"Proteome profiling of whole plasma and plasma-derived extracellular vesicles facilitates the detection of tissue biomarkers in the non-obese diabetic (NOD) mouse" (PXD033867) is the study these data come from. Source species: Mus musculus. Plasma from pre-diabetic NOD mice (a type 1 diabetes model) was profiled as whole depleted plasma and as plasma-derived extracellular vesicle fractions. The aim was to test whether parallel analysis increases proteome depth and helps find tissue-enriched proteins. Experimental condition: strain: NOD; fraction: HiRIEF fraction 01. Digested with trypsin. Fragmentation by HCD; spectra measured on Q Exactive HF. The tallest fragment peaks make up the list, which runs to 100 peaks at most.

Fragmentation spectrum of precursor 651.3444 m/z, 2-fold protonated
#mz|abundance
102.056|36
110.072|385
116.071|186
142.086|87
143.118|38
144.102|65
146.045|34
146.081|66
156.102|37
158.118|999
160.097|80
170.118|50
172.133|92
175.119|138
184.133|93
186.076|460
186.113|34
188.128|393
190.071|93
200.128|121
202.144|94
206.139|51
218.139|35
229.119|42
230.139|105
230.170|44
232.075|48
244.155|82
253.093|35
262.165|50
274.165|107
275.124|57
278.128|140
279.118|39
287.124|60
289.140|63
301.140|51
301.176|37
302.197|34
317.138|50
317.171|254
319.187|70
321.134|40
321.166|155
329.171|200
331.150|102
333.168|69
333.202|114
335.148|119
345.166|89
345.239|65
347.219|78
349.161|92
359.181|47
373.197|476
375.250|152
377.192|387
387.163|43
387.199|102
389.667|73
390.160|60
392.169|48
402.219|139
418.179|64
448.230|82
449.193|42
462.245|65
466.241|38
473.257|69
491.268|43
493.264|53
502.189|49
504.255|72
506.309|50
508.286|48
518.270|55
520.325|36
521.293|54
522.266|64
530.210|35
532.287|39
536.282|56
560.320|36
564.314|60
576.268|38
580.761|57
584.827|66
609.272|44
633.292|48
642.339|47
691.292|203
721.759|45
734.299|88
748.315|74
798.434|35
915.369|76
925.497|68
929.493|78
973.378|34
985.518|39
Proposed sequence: unassigned
Observed mass: 1300.674 Da